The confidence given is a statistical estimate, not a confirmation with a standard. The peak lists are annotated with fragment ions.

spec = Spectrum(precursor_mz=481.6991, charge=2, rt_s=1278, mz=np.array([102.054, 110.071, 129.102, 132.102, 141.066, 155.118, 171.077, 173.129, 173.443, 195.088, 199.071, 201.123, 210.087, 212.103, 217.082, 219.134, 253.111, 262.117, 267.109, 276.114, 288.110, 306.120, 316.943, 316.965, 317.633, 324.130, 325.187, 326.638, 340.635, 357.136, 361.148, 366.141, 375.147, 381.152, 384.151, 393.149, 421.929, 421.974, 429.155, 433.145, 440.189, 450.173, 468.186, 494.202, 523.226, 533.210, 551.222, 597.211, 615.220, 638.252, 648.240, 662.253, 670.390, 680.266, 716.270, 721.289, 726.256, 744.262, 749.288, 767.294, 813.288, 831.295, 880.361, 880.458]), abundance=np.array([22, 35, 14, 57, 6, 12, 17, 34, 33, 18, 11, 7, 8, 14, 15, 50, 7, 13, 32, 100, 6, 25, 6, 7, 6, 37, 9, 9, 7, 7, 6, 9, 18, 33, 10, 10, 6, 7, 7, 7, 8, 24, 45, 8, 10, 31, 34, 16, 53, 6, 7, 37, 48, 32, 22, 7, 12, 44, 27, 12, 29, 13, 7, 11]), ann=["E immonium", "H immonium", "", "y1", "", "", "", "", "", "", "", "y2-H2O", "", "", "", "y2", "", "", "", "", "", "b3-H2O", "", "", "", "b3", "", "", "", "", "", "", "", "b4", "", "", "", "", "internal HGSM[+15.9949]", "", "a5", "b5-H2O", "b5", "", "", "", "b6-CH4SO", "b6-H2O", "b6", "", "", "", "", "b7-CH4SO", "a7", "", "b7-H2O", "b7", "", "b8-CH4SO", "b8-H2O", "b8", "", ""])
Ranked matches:
#1 GEHGSM[+15.9949]ESI (0.99)
Theoretical neutral mass: 961.3811 Da
Precursor mass error: +2.6 ppm
Share of listed intensity explained: 48%
Bonds covered: 6 of 8
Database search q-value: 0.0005
From protein: Condensin-2 complex subunit D3 (NCAPD3, P42695)
Residues: 67-75
Measured neutral mass: 961.384 Da

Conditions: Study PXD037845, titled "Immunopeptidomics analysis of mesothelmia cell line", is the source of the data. Taxon: Homo sapiens. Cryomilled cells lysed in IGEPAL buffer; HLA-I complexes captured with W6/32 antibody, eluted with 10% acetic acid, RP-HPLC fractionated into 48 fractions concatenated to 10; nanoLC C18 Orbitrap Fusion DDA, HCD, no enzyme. The experiment did not involve protease digestion of the sample. Note that the instrument was Orbitrap Fusion.